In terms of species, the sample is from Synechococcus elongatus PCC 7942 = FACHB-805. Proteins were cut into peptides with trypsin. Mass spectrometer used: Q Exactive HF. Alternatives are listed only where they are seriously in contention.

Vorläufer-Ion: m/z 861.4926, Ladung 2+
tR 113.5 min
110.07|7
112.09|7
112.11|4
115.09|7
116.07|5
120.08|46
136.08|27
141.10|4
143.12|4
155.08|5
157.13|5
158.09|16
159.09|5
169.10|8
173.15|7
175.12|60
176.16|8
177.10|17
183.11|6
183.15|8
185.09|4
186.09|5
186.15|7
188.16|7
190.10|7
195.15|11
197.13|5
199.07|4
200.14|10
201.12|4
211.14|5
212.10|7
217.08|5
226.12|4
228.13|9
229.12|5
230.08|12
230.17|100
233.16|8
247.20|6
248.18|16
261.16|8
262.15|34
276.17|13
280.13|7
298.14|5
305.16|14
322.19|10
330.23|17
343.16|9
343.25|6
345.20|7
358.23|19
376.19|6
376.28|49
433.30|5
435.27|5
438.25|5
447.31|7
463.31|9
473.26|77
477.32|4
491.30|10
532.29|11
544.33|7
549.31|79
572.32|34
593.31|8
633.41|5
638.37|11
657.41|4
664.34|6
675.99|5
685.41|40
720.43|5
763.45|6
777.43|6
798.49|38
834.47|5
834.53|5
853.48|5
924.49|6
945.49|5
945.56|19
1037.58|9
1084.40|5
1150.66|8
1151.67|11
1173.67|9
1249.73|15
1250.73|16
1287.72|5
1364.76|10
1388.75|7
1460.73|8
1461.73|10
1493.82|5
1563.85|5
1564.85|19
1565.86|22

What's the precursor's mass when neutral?
1720.971 Da; that is (m/z − 1.00728) times 2.

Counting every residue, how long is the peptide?
Number of residues: 12.

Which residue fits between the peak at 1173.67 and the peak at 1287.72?
Spacing 114.05 -> asparagine (N), residue mass 114.04.

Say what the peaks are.
112.09 immonium R-17 | 120.08 immonium F | 158.09 y1-17 | 175.12 y1 | 200.14 int. NI-28 | 201.12 int. ID-28 | 228.13 int. NI | 229.12 int. ID | 230.08 int. DN | 230.17 cleaved tag | 233.16 int. LF-28 | 261.16 int. LF | 305.16 y2-17 | 322.19 y2 | 330.23 a1 | 343.16 int. IDN | 358.23 b1 | 376.19 int. FID | 435.27 y3 | 473.26 b2 | 532.29 y4-17 | 544.33 a3 | 549.31 y4 | 572.32 b3 | 657.41 a4 | 664.34 y5 | 685.41 b4 | 777.43 y6 | 798.49 b5 | 924.49 y7 | 945.56 b6 | 1037.58 y8 | 1150.66 y9 | 1151.67 y9 iso1 | 1173.67 b8 | 1249.73 y10 | 1250.73 y10 iso1 | 1287.72 b9 | 1364.76 y11

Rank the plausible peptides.
[TMT6plex]-QDVLLFIDNIFR (99%)

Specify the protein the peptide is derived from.
ATP synthase subunit beta (atpD, Q31KS4), residues 256 to 267.

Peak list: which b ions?
b1, b2, b3, b4, b5, b6, b8 and b9.

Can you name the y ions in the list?
y1, y2, y3, y4, y5, y6, y7, y8, y9, y10 and y11.

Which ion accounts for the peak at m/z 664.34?
The ion at m/z 664.34 is y5, corresponding to the last 5 residues (DNIFR), charge 1+.